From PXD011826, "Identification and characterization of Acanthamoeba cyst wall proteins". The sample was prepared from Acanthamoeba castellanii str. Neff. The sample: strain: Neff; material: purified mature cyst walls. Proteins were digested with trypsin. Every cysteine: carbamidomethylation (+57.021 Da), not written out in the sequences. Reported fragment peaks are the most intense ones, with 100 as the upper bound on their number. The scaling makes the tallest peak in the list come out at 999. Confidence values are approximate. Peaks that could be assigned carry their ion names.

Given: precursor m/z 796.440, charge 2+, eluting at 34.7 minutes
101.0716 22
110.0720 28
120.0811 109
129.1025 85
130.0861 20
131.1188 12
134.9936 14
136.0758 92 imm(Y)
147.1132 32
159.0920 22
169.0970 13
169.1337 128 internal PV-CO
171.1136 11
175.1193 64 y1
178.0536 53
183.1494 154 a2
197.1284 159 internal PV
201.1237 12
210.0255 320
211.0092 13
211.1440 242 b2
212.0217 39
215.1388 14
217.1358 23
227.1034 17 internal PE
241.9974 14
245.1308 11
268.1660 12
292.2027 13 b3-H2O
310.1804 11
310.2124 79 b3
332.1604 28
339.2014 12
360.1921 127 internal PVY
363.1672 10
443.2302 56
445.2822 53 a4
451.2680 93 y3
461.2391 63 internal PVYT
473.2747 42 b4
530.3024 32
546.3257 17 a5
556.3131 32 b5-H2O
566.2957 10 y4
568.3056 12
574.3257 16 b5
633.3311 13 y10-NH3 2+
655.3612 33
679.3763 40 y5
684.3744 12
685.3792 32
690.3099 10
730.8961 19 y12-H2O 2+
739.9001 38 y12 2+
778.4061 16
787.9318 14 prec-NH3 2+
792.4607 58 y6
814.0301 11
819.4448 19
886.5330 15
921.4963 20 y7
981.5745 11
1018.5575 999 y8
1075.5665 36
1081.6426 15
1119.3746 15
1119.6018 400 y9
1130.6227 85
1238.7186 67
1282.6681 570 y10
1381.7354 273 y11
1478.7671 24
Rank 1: LPVYTPEIIDIYR, 99%
Modifications: none; Theoretical neutral mass: 1590.8657 Da; Bond coverage: 11 of 12; Source protein: Myosin2 heavy chain, non muscle, putative (ACA1_326740, L8HMU1)